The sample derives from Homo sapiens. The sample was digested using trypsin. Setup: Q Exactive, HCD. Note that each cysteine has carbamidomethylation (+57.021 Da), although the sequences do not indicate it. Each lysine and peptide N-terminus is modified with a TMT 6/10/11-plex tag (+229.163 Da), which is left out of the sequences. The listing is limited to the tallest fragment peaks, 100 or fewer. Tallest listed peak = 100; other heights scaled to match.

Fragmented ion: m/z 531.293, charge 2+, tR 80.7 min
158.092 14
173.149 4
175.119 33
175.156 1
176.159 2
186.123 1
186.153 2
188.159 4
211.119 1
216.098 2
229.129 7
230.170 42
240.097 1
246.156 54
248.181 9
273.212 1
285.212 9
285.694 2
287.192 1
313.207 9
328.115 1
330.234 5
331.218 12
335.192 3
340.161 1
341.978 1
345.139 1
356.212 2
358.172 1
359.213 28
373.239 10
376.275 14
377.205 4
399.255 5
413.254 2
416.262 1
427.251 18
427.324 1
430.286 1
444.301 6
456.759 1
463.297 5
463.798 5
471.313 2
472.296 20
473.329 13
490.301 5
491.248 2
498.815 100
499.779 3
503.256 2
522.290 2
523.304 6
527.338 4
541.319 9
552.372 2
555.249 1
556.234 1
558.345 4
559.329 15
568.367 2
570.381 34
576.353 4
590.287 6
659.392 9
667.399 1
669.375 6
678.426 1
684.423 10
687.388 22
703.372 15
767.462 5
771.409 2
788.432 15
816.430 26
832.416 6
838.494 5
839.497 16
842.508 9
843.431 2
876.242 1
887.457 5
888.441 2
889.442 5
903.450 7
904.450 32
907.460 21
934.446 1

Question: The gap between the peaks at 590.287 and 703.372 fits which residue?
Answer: A gap of 113.085 fits leucine or isoleucine (L/I), residue mass 113.084.

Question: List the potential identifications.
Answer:
#1 EISQEAR (prob. 99%)

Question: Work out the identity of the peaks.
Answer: y1 175.119; y2 246.156; y4 503.256; y5 590.287; y6 703.372; b1 359.213; b2 472.296; b3 559.329; b4 687.388; b5 816.430; y1-NH3 158.092; y2-NH3 229.129; y3-NH3 358.172; b3-H2O 541.319; b4-H2O 669.375; a1 331.218; a2 444.301; a4 659.392; a5 788.432; prec-H2O^2 522.290; int SQE 345.139; intact tag 230.170

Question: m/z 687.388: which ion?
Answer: The peak at m/z 687.388 is assigned to b4, which represents the first 4 residues (EISQ), charge 1+.

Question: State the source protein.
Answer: E3 ubiquitin-protein ligase TRIM21 (TRIM21, P19474), residues 78 to 84.

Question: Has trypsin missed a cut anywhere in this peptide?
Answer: No site was missed.